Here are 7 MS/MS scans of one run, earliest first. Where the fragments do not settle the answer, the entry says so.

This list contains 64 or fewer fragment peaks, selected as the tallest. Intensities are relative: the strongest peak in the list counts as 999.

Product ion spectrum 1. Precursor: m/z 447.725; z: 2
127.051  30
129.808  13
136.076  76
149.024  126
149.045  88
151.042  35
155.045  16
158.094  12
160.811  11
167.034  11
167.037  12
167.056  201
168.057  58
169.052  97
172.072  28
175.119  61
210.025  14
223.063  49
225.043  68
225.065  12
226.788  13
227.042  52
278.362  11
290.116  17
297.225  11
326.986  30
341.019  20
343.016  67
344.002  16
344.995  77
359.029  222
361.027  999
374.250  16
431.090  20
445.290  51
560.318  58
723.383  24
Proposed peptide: GNYDAAKR
Probability correct: 0.90
Lower-ranked matches: none in contention
Modifications: none | Cleavages seen: 5 of 7
Annotated peaks:
175.119	y1
374.250	y3
445.290	y4
560.318	y5
723.383	y6
172.072	b2
158.094	y1-NH3
155.045	b2-NH3
136.076	immonium Y

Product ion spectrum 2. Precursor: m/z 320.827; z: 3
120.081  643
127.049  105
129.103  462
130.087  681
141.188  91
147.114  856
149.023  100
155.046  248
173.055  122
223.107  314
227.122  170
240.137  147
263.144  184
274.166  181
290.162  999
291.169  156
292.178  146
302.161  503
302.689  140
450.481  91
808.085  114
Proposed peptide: no peptide assigned

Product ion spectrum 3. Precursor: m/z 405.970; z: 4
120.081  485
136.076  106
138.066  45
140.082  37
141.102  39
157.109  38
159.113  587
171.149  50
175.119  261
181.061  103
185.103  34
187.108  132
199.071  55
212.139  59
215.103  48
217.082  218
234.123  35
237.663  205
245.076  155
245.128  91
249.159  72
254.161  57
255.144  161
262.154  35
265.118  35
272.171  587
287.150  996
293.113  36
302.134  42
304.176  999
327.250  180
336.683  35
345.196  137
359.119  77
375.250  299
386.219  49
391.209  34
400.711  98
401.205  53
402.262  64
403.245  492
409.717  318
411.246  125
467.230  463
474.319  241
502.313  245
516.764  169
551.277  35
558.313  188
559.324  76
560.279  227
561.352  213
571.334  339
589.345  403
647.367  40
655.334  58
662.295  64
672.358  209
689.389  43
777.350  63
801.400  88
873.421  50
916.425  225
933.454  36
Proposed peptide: FRVVSVDENFRPR
Probability correct: 0.99
Lower-ranked matches: none in contention
Modifications: none | Cleavages seen: 9 of 12
Annotated peaks:
175.119	y1
272.171	y2
689.389	y5
345.196	y5²⁺
409.717	y6²⁺
933.454	y7
467.230	y7²⁺
516.764	y8²⁺
560.279	y9²⁺
304.176	b2
403.245	b3
502.313	b4
589.345	b5
157.109	y1-H2O
254.161	y2-H2O
255.144	y2-NH3
411.246	y3-NH3
558.313	y4-NH3
672.358	y5-NH3
336.683	y5-NH3²⁺
801.400	y6-NH3
400.711	y6-H2O²⁺
401.205	y6-NH3²⁺
916.425	y7-NH3
551.277	y9-H2O²⁺
287.150	b2-NH3
386.219	b3-NH3
571.334	b5-H2O
375.250	a3
474.319	a4
561.352	a5
159.113	internal-VS-CO
187.108	internal-VS
215.103	internal-VD
217.082	internal-DE-CO
245.076	internal-DE
302.134	internal-SVD
359.119	internal-DEN
120.081	immonium F

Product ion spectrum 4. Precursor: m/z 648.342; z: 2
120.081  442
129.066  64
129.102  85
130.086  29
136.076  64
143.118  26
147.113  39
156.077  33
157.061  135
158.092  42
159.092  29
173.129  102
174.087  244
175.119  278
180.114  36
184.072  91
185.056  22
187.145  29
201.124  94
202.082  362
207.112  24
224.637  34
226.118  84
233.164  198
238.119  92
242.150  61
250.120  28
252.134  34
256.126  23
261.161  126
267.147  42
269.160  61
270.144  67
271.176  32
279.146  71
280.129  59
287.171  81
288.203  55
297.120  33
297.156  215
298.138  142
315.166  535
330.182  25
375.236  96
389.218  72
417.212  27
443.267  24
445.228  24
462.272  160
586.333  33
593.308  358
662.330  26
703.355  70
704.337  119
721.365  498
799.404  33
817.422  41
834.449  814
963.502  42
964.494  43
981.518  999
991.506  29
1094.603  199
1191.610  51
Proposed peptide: no reliable match

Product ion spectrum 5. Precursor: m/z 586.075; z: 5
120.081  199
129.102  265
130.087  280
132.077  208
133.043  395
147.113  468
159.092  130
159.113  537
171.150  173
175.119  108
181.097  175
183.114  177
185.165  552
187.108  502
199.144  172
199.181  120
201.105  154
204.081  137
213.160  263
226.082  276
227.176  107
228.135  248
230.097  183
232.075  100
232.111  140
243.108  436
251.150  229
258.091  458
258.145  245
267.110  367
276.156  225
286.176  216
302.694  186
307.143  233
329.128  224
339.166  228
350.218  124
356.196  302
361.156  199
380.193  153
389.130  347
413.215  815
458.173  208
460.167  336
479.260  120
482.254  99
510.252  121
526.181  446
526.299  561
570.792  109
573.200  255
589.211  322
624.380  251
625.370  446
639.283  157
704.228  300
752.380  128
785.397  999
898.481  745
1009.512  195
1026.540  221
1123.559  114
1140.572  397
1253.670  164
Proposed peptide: no peptide assigned

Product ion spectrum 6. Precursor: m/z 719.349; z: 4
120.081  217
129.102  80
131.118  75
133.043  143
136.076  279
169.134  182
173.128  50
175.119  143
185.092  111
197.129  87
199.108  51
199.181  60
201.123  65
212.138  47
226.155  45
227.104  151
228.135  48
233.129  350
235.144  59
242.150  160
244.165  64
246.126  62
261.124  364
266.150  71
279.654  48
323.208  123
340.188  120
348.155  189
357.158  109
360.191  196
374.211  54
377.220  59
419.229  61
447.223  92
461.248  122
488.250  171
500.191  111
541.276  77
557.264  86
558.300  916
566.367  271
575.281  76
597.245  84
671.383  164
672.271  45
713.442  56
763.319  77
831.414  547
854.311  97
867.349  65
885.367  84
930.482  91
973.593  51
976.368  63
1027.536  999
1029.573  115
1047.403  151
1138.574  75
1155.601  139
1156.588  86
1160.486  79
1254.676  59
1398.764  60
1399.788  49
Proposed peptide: no reliable match

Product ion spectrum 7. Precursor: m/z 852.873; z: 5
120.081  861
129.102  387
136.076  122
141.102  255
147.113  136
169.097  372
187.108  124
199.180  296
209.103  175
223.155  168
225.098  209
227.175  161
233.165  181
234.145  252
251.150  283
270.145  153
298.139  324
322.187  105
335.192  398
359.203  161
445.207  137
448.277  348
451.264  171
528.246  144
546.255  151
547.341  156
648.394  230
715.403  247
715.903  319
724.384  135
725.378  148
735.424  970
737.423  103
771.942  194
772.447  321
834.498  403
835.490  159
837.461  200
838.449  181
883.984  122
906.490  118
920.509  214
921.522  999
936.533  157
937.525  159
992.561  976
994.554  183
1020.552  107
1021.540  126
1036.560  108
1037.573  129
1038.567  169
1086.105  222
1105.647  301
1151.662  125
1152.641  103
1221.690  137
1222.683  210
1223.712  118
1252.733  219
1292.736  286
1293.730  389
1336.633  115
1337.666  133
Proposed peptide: no reliable match
Seems to contain ions of: LLSHC(cam)LLVTLAAHLPAEFTPAVHASLDKFLASVSTVLTSK (5+), giving y1 147.113, b2 227.175, y2 234.145, y3 335.192, y4 448.277, b4 451.264, y5 547.341, y6 648.394, b6 724.384, y7 735.424, y8 834.498, b7 837.461, y9 921.522, b8 936.533, y10 992.561, y11 1105.647, b12 1292.736

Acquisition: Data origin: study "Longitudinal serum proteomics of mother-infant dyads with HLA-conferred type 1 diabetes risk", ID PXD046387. The origin of the sample is Homo sapiens. Serum proteomes were profiled longitudinally in mother-infant dyads with HLA-conferred type 1 diabetes susceptibility, where infants were weaned to extensively hydrolyzed or regular infant formula. Maternal samples were taken in pregnancy, at delivery and postpartum, and infant samples from cord blood onward, to study feeding effects, dyad correlations and perinatal and age-related changes. Sample conditions: material: serum; clinical group: HLA-conferred type 1 diabetes risk; time: time of delivery. The protease used was trypsin. The instrument was Q Exactive HF, and the fragmentation method was HCD.